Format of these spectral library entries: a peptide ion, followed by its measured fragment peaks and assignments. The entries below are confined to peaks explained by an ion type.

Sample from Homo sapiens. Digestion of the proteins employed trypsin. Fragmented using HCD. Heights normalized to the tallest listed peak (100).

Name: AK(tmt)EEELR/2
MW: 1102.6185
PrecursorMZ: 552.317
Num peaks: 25
112.087 16 imm. R-NH3
157.108 3 y1-H2O
158.092 21 y1-NH3
175.119 100 y1
230.170 62 cleaved tag
271.176 13 y2-NH3
288.203 90 y2
344.196 4 b4^2
399.715 4 b5-H2O^2
408.720 6 b5^2
417.246 20 y3
429.302 18 b2
465.264 8 b6^2
530.352 4 a3
540.336 12 b3-H2O
543.308 5 precursor-H2O^2
543.802 32 precursor-NH3^2
546.288 17 y4
558.347 22 b3
659.394 11 a4
669.376 5 b4-H2O
675.331 5 y5
687.388 34 b4
788.437 25 a5
816.431 71 b5
Probability correct: 0.95

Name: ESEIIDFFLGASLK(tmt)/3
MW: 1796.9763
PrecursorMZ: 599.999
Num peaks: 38
120.081 100 imm. F
143.118 2 internal LG-CO
171.113 2 internal LG
173.129 8 internal SL-CO
189.087 4 a2
198.088 3 internal GAS-H2O
199.072 11 b2-H2O
201.123 3 internal SL
215.139 4 internal EI-CO
216.098 4 internal GAS
217.083 5 b2
229.118 5 internal ID
230.170 21 cleaved tag
233.164 6 internal FL-CO
235.108 5 internal DF-CO
243.135 2 internal EI
261.160 5 internal FL
263.103 9 internal DF
267.149 4 internal FF-CO
295.145 3 internal FF
328.114 9 b3-H2O
330.164 3 internal SEI
342.202 3 internal IID
346.124 9 b3
376.187 5 internal IDF
376.276 56 y1
410.171 8 internal DFF
441.198 10 b4-H2O
459.210 5 b4
489.360 24 y2
523.254 3 internal IDFF
558.383 2 y3-H2O
576.392 32 y3
647.431 10 y4
686.441 5 y5-H2O
704.450 34 y5
817.534 6 y6
964.603 2 y7
Probability correct: 0.99

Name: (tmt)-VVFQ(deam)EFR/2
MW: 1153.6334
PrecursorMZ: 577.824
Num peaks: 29
112.087 12 imm. R-NH3
120.081 100 imm. F
158.092 29 y1-NH3
175.119 52 y1
219.149 7 internal VF-CO
230.170 78 cleaved tag
247.144 7 internal VF
249.123 7 internal FQ(deam)-CO
277.118 10 internal FQ(deam)
301.243 23 a1
305.160 20 y2-NH3
322.187 54 y2
329.239 36 b1
376.189 3 internal VFQ(deam)
400.312 3 a2
406.160 11 internal FQ(deam)E
428.306 30 b2
434.204 3 y3-NH3
451.229 10 y3
505.229 4 internal VFQ(deam)E
547.381 4 a3
575.378 23 b3
580.271 5 y4
676.427 12 a4
704.418 40 b4
727.342 10 y5
805.466 12 a5
826.410 24 y6
833.462 29 b5
Probability correct: 0.99

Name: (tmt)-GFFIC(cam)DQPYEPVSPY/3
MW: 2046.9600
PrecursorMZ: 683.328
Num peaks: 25
120.081 47 imm. F
133.043 26 imm. C(cam)
136.076 31 imm. Y
182.081 6 y1
230.170 51 cleaved tag
261.123 18 y2-H2O
266.150 10 internal PVS-H2O
279.134 100 y2
284.160 15 internal PVS
366.166 18 y3
390.167 23 internal PYE
404.124 6 internal C(cam)DQ
406.265 7 a2
416.250 4 b2-H2O
434.261 29 b2
553.333 18 a3
581.329 84 b3
666.417 12 a4
694.412 57 b4
826.447 5 a5
854.442 20 b5
969.469 43 b6
1069.535 10 a7
1079.509 4 y9
1097.529 29 b7
Probability correct: 0.99